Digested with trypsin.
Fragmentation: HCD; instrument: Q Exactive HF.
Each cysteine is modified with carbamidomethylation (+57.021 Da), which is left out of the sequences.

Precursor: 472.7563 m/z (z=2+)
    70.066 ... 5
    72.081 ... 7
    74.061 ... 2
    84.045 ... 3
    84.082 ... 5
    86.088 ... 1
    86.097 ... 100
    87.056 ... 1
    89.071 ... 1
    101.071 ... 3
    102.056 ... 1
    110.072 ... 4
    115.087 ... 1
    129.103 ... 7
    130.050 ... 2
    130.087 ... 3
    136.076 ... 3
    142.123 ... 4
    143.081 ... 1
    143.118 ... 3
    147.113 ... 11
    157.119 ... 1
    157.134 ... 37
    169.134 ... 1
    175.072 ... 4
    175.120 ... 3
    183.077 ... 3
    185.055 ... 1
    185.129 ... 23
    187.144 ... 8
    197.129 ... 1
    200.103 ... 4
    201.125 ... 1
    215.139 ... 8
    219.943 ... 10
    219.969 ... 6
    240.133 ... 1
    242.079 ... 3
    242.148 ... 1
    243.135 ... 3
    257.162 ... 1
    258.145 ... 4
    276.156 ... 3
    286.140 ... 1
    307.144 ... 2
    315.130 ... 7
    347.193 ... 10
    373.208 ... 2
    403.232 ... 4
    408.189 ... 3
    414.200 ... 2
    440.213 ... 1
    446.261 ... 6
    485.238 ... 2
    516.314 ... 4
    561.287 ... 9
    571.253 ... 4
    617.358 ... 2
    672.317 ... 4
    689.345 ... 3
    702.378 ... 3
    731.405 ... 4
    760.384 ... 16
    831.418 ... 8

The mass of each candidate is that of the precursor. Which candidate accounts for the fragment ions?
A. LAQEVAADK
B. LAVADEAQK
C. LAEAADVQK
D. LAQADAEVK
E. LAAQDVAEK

E, which is LAAQDVAEK. Number of matched b and y ions: 4 for A, 4 for B, 4 for C, 6 for D and 9 for E.

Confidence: 0.99
Annotation: 72.081 = imm. V | 84.045 = imm. E-18 | 84.082 = imm. K-17 | 86.097 = imm. L/I | 101.071 = imm. Q | 102.056 = imm. E | 115.087 = int(AA-28) | 129.103 = y1-18 | 130.087 = y1-17 | 143.081 = int(AA) | 147.113 = y1 | 157.134 = a2 | 185.129 = b2 | 200.103 = int(AQ) | 258.145 = y2-18 | 276.156 = y2 | 286.140 = int(DVA) | 315.130 = int(AQD) | 347.193 = y3 | 414.200 = int(AQDV) | 446.261 = y4 | 561.287 = y5 | 672.317 = y6-17 | 689.345 = y6 | 760.384 = y7 | 831.418 = y8